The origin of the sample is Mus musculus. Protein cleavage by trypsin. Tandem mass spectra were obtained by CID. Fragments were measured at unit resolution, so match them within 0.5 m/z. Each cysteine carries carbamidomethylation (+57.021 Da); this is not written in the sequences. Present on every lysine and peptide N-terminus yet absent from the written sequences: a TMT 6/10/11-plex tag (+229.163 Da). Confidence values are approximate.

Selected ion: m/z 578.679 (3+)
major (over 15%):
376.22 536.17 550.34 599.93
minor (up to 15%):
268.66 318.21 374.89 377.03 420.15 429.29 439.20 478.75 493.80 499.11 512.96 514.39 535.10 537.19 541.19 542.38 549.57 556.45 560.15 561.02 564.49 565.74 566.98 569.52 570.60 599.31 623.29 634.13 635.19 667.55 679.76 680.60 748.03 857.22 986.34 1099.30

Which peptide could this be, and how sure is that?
{"LSLNTVELVCK": "confident"}

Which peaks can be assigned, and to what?
y2(2+) (268.66) | y3(2+) (318.21) | y1 (376.22) | y1+i (377.03) | b6-H2O(2+) (420.15) | b6(2+) (429.29) | y5(2+) (439.20) | b7(2+) (493.80) | y2 (536.17) | y2+i (537.19) | b8-H2O(2+) (541.19) | b8(2+) (550.34) | b9(2+) (599.93) | y3 (635.19) | b10(2+) (679.76) | b6 (857.22) | b7 (986.34)

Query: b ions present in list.
b6, b7, b8, b9 and b10.

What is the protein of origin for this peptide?
Netrin receptor UNC5C (Unc5c, O08747), residues 786 to 796.

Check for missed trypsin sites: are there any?
It has none.